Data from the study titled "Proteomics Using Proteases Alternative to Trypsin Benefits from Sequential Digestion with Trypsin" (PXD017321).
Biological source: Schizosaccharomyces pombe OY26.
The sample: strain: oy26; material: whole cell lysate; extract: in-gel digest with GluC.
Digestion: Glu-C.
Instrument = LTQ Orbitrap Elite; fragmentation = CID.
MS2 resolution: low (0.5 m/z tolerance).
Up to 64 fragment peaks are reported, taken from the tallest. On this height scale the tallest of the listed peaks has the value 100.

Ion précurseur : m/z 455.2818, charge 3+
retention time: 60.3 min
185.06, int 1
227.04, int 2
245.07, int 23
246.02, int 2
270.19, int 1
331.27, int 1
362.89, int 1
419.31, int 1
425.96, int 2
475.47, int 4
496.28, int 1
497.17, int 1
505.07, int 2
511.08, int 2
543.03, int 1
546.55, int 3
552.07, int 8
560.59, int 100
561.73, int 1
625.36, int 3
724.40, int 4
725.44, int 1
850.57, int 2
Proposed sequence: GLVKKGVIVPQPE
Probability: 0.90
PTMs: none | Elemental formula: C63H110N16O17 | Intensity explained: 73% | Protein: Probable ATP-citrate synthase subunit 1 (SPBC1703.07, Q9P7W3) | Protein positions: 323-335
Annotated peaks: y2 = 245.07, b11^2 = 560.59